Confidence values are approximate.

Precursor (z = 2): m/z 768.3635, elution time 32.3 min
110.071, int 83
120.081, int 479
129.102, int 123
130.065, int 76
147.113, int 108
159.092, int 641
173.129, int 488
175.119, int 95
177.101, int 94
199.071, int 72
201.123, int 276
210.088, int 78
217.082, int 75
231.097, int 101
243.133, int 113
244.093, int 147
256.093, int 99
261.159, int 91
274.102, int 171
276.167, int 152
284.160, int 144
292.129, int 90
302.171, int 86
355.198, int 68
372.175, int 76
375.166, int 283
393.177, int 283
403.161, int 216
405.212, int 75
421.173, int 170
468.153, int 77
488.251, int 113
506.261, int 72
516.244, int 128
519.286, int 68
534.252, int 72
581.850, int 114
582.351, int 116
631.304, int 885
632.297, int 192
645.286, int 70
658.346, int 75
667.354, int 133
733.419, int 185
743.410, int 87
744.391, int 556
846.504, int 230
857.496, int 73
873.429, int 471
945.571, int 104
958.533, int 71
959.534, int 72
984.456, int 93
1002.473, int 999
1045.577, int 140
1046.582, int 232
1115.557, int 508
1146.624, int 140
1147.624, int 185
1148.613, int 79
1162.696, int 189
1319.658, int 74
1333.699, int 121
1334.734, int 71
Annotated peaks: 175.119 y1, 276.167 y2, 405.212 y3, 631.304 y5, 744.391 y6, 873.429 y7, 1115.557 y9, 1319.658 y11, 217.082 b2, 274.102 b3, 421.173 b4, 534.252 b5, 1002.473 b9, 199.071 b2-H2O, 256.093 b3-H2O, 403.161 b4-H2O, 516.244 b5-H2O, 645.286 b6-H2O, 984.456 b9-H2O, 393.177 a4, 506.261 a5, 231.097 int ET, 243.133 int IE, 261.159 int FI, 292.129 int SGF, 372.175 int IEE, 120.081 F immonium
Candidates:
#1 ESGFIEELPEETR, probability 0.99
Molecular formula: C66H102N16O26
Organism: Homo sapiens
Residues whose order the peaks leave open: E1-S2

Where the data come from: Species sampled: Homo sapiens. Recorded for this sample: run type: fraction series; strain: Hep3B; material: cells; health: hepatocellular carcinoma; method: Q Exactive, data-dependent LC-MS/MS; fraction: fraction 16. Fragmented using HCD.